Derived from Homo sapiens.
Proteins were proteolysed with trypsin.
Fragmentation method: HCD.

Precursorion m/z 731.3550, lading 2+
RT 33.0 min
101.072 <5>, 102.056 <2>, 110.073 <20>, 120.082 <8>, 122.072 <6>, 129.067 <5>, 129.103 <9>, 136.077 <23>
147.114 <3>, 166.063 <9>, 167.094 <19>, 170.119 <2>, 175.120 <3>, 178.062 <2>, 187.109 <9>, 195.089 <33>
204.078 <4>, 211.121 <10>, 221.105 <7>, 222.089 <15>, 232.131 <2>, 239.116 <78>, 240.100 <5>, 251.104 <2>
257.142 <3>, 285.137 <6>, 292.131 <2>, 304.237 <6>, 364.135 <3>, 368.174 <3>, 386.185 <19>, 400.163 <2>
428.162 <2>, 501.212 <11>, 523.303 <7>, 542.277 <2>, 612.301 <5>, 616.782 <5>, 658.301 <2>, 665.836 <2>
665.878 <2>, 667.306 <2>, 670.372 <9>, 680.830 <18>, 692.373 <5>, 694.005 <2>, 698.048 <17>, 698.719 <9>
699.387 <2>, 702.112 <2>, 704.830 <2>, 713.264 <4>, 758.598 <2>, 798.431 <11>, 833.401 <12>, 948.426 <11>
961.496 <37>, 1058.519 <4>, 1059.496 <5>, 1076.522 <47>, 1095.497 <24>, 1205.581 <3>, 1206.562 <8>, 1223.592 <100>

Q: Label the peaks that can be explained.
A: 101.072 (Q immonium) | 110.073 (H immonium) | 120.082 (F immonium) | 129.103 (y1-H2O) | 136.077 (Y immonium) | 147.114 (y1) | 211.121 (a2) | 221.105 (b2-H2O) | 239.116 (b2) | 257.142 (int(HF-CO)) | 285.137 (int(HF)) | 292.131 (int(YQ)) | 368.174 (b3-H2O) | 386.185 (b3) | 400.163 (int(HFD)) | 501.212 (b4) | 523.303 (y4) | 612.301 (y9(2+)) | 658.301 (b10(2+)) | 670.372 (y5) | 680.830 (y10(2+)) | 798.431 (y6) | 961.496 (y7) | 1058.519 (y8-H2O) | 1059.496 (y8-NH3) | 1076.522 (y8) | 1205.581 (y9-H2O) | 1206.562 (y9-NH3) | 1223.592 (y9)

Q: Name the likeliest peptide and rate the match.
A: THFDYQFGYRK (firm)

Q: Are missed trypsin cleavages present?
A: 1, located after R10.

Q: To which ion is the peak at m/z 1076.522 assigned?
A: The signal at m/z 1076.522 corresponds to y8, namely the last 8 residues (DYQFGYRK), charge 1+.

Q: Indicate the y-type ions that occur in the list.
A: y1, y4, y5, y6, y7, y8, y9 and y10.

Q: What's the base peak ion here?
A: m/z 1223.592 is identified as y9, representing the last 9 residues (FDYQFGYRK), charge 1+.